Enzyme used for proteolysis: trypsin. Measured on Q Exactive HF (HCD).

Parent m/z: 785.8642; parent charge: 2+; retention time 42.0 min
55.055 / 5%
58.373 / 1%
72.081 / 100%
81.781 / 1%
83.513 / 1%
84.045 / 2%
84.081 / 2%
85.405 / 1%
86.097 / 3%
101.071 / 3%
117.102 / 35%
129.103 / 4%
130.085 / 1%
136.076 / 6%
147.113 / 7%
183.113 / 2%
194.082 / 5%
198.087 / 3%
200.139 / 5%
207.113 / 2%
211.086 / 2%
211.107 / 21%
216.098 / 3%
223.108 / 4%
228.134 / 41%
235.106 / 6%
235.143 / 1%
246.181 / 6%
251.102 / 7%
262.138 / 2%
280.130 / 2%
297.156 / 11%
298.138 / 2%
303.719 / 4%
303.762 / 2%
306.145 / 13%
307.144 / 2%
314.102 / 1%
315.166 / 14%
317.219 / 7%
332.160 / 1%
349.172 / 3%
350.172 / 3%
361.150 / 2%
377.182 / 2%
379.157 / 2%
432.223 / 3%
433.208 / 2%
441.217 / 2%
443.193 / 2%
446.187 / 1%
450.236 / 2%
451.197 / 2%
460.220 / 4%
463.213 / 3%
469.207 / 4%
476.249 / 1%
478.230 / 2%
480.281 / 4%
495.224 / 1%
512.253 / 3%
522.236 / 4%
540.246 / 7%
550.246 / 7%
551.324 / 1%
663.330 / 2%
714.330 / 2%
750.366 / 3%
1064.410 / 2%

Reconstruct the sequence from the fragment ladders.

Precursor: m/z 785.8642; charge: 2+; neutral mass: 1569.714 Da.

Reading the y ions from the C-terminus, with water plus a proton (19.018) as the start:
y1 147.113: +128.095 = K
y2 262.138: +115.025 = D
y3 349.172: +87.034 = S
y4 463.213: +114.041 = N
y5 550.246: +87.033 = S
y6 663.330: +113.084 = L/I
y7 750.366: +87.036 = S
Step from the last y ion to MH+: 820.36 = an open gap

b ladder, starting at 1.007 for a proton, read from the N-terminus:
b2 228.134: +227.127 = a gap, perhaps A + R, or L/I + N, or Q + V
b3 315.166: +87.032 = S
b4 478.230: +163.064 = Y

Across the two ladders, b 478.230 to the complement of y 750.366: 343.13 = an open gap

These steps get as far as {227.127}SY{343.13}SLSNSDK, leaving the gaps open. Mass does not tell L from I, so L stands for either.

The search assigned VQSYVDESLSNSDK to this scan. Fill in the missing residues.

The gap of 227.127 is VQ, calculated 227.127.
The gap of 343.13 is VDE, calculated 343.138.
Whole peptide: calculated 1569.716 Da, measured 1569.714.

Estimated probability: 99%
Annotation: 72.081 -> immonium V | 84.045 -> immonium E-H2O | 84.081 -> immonium K-NH3 | 86.097 -> immonium L/I | 101.071 -> immonium Q | 129.103 -> y1-H2O | 130.085 -> y1-NH3 | 136.076 -> immonium Y | 147.113 -> y1 | 198.087 -> int QS-H2O | 200.139 -> a2 | 211.107 -> b2-NH3 | 216.098 -> int QS | 223.108 -> int SY-CO | 228.134 -> b2 | 251.102 -> int SY | 262.138 -> y2 | 297.156 -> b3-H2O | 298.138 -> b3-NH3 | 315.166 -> b3 | 332.160 -> int SYV-H2O | 349.172 -> y3 | 350.172 -> int SYV | 446.187 -> y4-NH3 | 450.236 -> a4 | 460.220 -> b4-H2O | 463.213 -> y4 | 478.230 -> b4 | 550.246 -> y5 | 663.330 -> y6 | 750.366 -> y7